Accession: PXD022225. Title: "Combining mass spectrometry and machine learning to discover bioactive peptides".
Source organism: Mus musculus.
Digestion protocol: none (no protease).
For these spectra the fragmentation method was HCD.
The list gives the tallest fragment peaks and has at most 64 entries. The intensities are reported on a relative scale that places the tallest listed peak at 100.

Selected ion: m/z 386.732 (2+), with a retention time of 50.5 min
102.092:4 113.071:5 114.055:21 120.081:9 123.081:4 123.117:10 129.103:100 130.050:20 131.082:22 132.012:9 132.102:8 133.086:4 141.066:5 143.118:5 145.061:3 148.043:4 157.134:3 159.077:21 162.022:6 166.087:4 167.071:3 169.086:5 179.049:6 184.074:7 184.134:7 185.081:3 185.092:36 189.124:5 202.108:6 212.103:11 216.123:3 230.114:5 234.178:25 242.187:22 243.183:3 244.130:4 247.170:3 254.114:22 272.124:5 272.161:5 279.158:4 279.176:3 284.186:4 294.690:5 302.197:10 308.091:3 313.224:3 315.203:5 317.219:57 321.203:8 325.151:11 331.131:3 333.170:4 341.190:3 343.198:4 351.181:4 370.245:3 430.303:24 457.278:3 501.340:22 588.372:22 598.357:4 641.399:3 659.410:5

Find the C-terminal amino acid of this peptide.
Leucine or isoleucine, written L/I.

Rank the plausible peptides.
(+42.01)-AASAIKGL
Match probability: 99%

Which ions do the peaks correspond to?
114.055 b1+
132.102 y1+
185.092 b2+
189.124 y2+
212.103 internal-ASA-H2O
230.114 internal-ASA
244.130 a3+
254.114 b3-H2O+
272.124 b3+
272.161 internal-SAI
294.690 y6++
313.224 internal-AIK
317.219 y3+
321.203 y7-H2O++
325.151 b4-H2O+
343.198 internal-ASAI
370.245 internal-AIKG
430.303 y4+
501.340 y5+
588.372 y6+
641.399 y7-H2O+
659.410 y7+

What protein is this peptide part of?
SRA stem-loop-interacting RNA-binding protein, mitochondrial (Slirp, Q9D8T7), residues 2 to 9.

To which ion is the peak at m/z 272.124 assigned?
What appears at m/z 272.124 is b3+, namely the first 3 residues (AAS), charge 1+.